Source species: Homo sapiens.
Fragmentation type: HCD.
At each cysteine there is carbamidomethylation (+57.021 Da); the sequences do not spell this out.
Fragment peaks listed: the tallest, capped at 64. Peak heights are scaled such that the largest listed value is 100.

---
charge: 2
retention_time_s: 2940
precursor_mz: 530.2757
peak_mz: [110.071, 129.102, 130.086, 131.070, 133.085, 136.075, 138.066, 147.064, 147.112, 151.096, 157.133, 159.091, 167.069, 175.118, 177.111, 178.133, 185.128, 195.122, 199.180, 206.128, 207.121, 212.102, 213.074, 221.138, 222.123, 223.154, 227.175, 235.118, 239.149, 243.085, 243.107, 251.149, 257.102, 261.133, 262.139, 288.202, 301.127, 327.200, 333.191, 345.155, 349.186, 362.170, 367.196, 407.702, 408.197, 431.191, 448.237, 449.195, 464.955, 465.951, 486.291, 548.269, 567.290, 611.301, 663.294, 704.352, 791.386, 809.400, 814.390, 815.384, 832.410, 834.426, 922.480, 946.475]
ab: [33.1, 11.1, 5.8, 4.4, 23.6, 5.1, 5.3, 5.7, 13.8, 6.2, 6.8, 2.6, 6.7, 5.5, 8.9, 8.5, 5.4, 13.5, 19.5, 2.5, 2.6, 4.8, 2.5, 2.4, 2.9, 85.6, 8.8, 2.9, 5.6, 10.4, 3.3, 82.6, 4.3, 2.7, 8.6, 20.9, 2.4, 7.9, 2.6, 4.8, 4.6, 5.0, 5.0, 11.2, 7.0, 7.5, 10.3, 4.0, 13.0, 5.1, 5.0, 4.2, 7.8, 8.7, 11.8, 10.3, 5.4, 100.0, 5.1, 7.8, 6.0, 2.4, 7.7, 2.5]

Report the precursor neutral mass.
Neutral mass = 2 × (m/z − 1.00728) = 1058.537 Da.

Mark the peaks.
- y(1), 147.11
- y(2), 262.14
- y(4), 448.24
- y(5), 611.30
- y(7), 809.40
- y(8), 922.48
- b(2), 251.15
- y(1)-H2O, 129.10
- y(1)-NH3, 130.09
- y(7)-H2O, 791.39
- a(2), 223.15
- PTY internal, 362.17
- PTYSV internal, 548.27
- PTYSVD internal, 663.29
- Imm-H, 110.07
- Imm-Y, 136.08

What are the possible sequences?
HLPTYSVDK (prob. 0.99)

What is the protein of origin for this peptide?
Serine/threonine-protein kinase ULK4 (ULK4, Q96C45), residues 444 to 452.

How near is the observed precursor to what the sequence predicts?
With a calculated m/z of 530.2771, the error comes to -2.7 ppm.